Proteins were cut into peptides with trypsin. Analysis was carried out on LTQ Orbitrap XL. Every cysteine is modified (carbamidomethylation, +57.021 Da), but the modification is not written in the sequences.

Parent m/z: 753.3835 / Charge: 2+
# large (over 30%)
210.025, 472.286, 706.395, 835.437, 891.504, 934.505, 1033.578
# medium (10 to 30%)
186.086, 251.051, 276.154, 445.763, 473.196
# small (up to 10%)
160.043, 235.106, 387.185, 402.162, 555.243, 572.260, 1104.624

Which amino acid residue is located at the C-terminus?
R, that is, arginine.

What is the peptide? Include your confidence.
ANTDAVVEPHPSIR
Estimated confidence: probable, 90%
Competing matches: none

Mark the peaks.
y6 (706.40), y8 (934.51), y7 (835.44), y4 (472.29), y9 (1033.58), b5 (473.20), b2 (186.09), internal TDAV (387.19), b6-17 (555.24), b4 (402.16), b6 (572.26)

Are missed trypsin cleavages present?
Missed sites: 0.